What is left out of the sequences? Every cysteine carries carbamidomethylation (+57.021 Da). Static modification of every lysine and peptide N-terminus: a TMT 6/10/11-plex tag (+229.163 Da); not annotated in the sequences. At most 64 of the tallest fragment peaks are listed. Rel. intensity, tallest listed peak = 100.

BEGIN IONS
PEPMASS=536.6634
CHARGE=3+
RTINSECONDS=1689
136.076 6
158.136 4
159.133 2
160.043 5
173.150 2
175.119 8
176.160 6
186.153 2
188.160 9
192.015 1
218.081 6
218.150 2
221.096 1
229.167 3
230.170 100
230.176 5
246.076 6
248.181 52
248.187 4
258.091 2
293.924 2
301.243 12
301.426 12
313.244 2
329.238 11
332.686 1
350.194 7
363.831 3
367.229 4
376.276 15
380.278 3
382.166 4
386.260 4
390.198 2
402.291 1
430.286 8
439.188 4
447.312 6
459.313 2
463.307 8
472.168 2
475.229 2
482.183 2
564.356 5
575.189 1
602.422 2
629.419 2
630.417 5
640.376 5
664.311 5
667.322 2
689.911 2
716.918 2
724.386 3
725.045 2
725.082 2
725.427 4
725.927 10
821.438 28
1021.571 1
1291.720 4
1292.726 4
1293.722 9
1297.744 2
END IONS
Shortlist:
- VTKPCTSK: firm
Modified residues: only the fixed ones | Chemical formula: C62[13C]12H129N14[15N]3O19S | Calculated monoisotopic mass: 1606.9685 Da | Precursor error: -0.1 ppm | Taxon: Mus musculus | Neutral mass: 1606.968 Da | Residues whose order the peaks leave open: none
Ion assignments:
230.170 → intact tag
301.243 → a1
329.238 → b1
376.276 → y1
402.291 → a2
430.286 → b2
463.307 → y2
564.356 → y3
640.376 → y7++
724.386 → y4
821.438 → y5

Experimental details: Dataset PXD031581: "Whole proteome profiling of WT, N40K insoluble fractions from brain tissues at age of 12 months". Species of origin: Mus musculus. The protease here was trypsin. Recorded with HCD fragmentation (instrument: Q Exactive HF).